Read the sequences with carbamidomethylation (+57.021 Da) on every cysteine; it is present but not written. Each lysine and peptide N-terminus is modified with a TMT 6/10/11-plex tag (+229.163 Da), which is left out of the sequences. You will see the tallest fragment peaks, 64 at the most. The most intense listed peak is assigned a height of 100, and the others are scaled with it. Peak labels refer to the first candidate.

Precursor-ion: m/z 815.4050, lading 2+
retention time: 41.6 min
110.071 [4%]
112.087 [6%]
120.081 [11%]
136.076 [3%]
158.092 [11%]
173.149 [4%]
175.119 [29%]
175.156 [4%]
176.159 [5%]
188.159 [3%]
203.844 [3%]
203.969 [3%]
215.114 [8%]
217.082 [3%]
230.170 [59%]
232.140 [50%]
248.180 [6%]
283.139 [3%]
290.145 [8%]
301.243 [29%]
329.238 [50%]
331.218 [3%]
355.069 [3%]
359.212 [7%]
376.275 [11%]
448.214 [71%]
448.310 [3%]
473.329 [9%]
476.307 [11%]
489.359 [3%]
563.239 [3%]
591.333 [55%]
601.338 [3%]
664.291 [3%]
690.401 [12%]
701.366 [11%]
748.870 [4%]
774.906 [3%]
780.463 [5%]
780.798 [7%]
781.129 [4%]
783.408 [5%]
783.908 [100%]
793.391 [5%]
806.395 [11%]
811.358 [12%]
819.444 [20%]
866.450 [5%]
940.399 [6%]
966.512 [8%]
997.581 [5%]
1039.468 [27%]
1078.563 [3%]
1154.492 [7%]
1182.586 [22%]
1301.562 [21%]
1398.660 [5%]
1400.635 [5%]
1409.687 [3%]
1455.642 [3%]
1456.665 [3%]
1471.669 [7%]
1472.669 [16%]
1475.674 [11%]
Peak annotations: 175.119: y1; 232.140: y2; 448.214: y4; 563.239: y5; 664.291: y6; 811.358: y7; 940.399: y8; 1039.468: y9; 1154.492: y10; 1301.562: y11; 329.238: b1; 476.307: b2; 591.333: b3; 690.401: b4; 819.444: b5; 966.512: b6; 1182.586: b8; 1398.660: b10; 158.092: y1-NH3; 215.114: y2-NH3; 301.243: a1; 448.310: a2; 806.395: precursor-H2O^2+; 217.082: int. TD; 112.087: imm R-NH3; 120.081: imm F; 230.170: whole tag
Leading candidate: VFDVEFTDSEGR (prob. 99%)
Mods: only the fixed ones; Chemical formula: C69[13C]4H109N16[15N]O25; Monoisotopic mass: 1628.7885 Da; Matched intensity: 65%; Bond coverage: 10 of 11; Order taken from the database: S9-E10

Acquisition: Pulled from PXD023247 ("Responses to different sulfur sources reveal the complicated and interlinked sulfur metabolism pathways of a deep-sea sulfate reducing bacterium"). The sample was taken from Oceanidesulfovibrio marinus. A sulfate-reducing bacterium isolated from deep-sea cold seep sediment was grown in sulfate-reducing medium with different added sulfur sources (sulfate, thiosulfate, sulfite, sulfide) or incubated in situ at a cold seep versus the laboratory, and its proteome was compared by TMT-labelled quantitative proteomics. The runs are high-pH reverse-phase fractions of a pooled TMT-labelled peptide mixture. Conditions of this sample: run type: fraction series; strain: CS1; material: cells. Protease: trypsin. Recorded with HCD fragmentation (instrument: Q Exactive Plus).